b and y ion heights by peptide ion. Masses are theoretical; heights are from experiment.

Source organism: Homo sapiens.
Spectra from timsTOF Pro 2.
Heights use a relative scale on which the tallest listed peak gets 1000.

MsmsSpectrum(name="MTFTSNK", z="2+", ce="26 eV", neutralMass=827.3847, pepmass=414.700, MZ=[233.095, 261.156, 348.188, 380.164, 449.235, 481.212, 596.304, 697.352], relInt=[251, 275, 436, 70, 1000, 190, 746, 971], assignment=["b2", "y2", "y3", "b3", "y4", "b4", "y5", "y6"])

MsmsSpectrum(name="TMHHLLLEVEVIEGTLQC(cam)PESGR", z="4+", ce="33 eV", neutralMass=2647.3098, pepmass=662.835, MZ=[319.172, 367.194, 370.154, 417.182, 423.736, 448.215, 473.724, 488.258, 507.213, 537.792, 545.268, 552.759, 602.313, 617.280, 620.297, 651.847, 705.298, 708.389, 733.381, 772.911, 801.421, 833.357, 846.465, 851.945, 946.441, 975.508, 1047.489, 1074.576, 1104.510, 1203.619, 1302.688, 1346.637], relInt=[65, 272, 92, 115, 189, 406, 258, 166, 180, 203, 1000, 120, 332, 207, 184, 129, 359, 115, 286, 171, 286, 198, 277, 318, 101, 203, 120, 106, 230, 55, 106, 101], assignment=["y3", "b6^2", "b3", "y7^2", "b7^2", "y4", "y8^2", "b8^2", "b4", "b9^2", "y5", "y10^2", "b10^2", "y11^2", "b5", "b11^2", "y6", "b12^2", "b6", "b13^2", "b14^2", "y7", "b7", "b15^2", "y8", "b8", "y9", "b9", "y10", "b10", "b11", "y12"])

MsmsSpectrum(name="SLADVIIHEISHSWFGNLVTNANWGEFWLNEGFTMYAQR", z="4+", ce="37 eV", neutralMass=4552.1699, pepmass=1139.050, MZ=[303.178, 374.215, 486.256, 537.278, 599.340, 608.774, 665.316, 668.318, 758.356, 769.366, 794.910, 831.890, 916.435, 973.456, 1017.962, 1110.576, 1216.542, 1329.626], relInt=[312, 624, 351, 130, 299, 130, 909, 571, 1000, 597, 299, 545, 480, 273, 480, 260, 156, 636], assignment=["y2", "y3", "b5", "y4", "b6", "y10^2", "y11^2", "y5", "y12^2", "y6", "b14^2", "y13^2", "y7", "y8", "y16^2", "b20^2", "y10", "y11"])

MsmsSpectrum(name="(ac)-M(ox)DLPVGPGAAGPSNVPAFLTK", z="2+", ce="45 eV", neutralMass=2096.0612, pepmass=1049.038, MZ=[248.160, 305.080, 361.245, 418.164, 508.313, 515.217, 614.285, 671.307, 676.403, 775.471, 1329.716, 1483.790], relInt=[290, 491, 377, 1000, 211, 96, 447, 298, 96, 368, 570, 184], assignment=["y2", "b2", "y3", "b3", "y4", "b4", "b5", "b6", "y6", "y7", "y14", "y16"])

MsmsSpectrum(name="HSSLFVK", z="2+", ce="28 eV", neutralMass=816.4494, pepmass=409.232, MZ=[225.098, 246.181, 312.130, 393.250, 425.214, 506.334, 572.283, 593.366, 671.351, 680.398], relInt=[179, 204, 184, 230, 1000, 122, 265, 260, 112, 230], assignment=["b2", "y2", "b3", "y3", "b4", "y4", "b5", "y5", "b6", "y6"])

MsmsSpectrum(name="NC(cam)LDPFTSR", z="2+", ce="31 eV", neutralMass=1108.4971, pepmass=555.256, MZ=[275.081, 363.199, 388.165, 503.192, 510.267, 607.320, 722.347, 835.431], relInt=[452, 79, 222, 278, 421, 1000, 310, 738], assignment=["b2", "y3", "b3", "b4", "y4", "y5", "y6", "y7"])

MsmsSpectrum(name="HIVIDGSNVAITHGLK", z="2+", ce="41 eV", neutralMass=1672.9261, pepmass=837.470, MZ=[251.150, 463.303, 555.325, 578.330, 668.409, 722.383, 838.515], relInt=[451, 726, 1000, 804, 471, 196, 216], assignment=["b2", "b4", "y5", "b5", "y6", "b7", "y8"])

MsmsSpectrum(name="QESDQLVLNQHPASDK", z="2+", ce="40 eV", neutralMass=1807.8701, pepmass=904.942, MZ=[258.108, 349.172, 460.167, 517.262, 654.321, 701.310, 782.379, 800.378, 896.422, 1221.659], relInt=[660, 415, 208, 1000, 642, 906, 415, 189, 1000, 773], assignment=["b2", "y3", "b4", "y5", "y6", "b6", "y7", "b7", "y8", "y11"])

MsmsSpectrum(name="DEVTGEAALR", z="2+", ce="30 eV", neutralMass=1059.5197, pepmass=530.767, MZ=[245.077, 288.203, 344.145, 359.240, 430.277, 445.193, 559.320, 616.341, 631.257, 717.389, 816.457], relInt=[343, 163, 205, 155, 176, 113, 272, 1000, 100, 694, 151], assignment=["b2", "y2", "b3", "y3", "y4", "b4", "y5", "y6", "b6", "y7", "y8"])